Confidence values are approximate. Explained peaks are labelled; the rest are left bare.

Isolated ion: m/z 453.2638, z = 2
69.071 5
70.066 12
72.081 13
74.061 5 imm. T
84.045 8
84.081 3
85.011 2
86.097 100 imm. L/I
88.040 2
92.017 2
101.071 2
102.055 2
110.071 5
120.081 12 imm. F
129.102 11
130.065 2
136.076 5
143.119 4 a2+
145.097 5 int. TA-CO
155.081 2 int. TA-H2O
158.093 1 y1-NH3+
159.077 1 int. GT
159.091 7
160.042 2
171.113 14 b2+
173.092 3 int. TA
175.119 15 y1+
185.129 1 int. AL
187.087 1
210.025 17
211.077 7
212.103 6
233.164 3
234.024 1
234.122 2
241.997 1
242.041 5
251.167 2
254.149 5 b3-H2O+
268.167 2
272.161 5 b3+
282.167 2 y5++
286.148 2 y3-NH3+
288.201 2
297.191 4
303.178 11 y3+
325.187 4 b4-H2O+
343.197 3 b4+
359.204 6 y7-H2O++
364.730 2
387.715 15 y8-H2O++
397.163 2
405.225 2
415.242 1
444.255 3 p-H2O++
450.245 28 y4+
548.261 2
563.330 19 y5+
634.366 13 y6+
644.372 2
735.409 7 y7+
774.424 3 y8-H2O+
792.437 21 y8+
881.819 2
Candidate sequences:
  IGTALFGAR (99%)
Formula: C41H68N12O11; Calculated mass: 904.5131 Da; Precursor error: -0.0 ppm; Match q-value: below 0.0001; Species: Pseudomonas aeruginosa

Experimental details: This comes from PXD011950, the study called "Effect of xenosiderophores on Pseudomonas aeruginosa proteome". The sample comes from Pseudomonas aeruginosa PAO1. The sample: strain: PAO1; material: cell lysate; medium: iron-starvation medium. The digesting enzyme was trypsin. Instrument | Q Exactive.